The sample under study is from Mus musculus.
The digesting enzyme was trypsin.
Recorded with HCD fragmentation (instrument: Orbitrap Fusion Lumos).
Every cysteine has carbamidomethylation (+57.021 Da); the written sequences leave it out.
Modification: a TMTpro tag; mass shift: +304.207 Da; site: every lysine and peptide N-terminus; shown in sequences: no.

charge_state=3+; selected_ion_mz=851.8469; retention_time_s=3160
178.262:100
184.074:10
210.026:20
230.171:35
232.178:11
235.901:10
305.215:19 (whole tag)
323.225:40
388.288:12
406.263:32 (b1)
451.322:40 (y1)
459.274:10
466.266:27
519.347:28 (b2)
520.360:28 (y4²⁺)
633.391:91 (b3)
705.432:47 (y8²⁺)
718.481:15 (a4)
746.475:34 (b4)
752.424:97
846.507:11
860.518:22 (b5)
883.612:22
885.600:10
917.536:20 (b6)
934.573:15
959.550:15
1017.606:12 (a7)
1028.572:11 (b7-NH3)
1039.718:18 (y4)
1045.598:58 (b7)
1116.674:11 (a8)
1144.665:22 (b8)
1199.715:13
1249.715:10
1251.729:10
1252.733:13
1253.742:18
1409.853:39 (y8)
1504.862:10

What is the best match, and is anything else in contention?
TLNINGQVPTGDGVKK
Confidence in the match: firm

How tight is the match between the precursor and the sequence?
The calculated m/z equals 851.8442; accordingly, the error equals +3.2 ppm.

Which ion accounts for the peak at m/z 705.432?
m/z 705.432 is identified as y8²⁺, representing the last 8 residues (PTGDGVKK), charge 2+.